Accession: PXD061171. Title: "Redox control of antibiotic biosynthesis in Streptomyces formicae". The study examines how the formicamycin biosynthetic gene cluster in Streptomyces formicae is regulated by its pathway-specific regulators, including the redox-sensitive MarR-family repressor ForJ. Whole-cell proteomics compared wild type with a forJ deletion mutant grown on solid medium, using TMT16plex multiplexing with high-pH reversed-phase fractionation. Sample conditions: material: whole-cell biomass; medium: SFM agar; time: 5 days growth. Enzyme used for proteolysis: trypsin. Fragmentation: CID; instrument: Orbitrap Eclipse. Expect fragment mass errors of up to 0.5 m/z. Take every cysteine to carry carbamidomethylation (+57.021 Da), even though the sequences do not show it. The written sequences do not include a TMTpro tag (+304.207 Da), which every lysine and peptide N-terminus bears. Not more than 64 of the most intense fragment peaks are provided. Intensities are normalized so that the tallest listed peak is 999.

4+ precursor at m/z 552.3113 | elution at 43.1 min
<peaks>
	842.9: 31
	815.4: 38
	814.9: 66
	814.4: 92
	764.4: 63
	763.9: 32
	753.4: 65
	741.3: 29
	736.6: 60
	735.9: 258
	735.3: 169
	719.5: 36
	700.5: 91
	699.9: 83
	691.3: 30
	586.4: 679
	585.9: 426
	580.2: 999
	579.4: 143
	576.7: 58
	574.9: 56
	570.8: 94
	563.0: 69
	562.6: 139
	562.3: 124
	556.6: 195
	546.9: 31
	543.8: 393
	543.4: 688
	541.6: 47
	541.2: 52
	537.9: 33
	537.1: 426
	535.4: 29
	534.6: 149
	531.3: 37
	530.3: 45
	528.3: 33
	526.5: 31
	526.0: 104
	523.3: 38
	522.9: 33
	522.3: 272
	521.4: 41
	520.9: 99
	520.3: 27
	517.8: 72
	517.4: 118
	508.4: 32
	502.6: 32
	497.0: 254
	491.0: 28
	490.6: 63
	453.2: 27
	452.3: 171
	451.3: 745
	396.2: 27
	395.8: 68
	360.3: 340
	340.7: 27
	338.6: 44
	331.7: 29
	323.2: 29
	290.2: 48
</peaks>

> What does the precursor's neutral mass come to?
First m/z − 1.00728, then × 4: 2205.216 Da.

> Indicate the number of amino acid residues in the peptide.
17 amino acid residues.

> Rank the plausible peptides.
{"FGHGTHVASTVAGTGAK": "99%"}

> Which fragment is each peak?
y1: 451.3
b14+++: 543.4
y16+++ or b16+++: 585.9
y2: 522.3
b12++: 735.9
b8++: 556.6
y3: 579.4
b15+++: 562.6
b7++: 520.9
b14++: 814.4
b11++: 699.9
y5-H2O: 719.5

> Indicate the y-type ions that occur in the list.
y1, y2 and y3.

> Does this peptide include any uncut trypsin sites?
None were missed.

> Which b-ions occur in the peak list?
b7, b8, b11, b12, b14 and b15.

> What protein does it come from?
Peptidase S8/S53 domain-containing protein (KY5_3092, A0A291Q8I4), residues 272 to 288.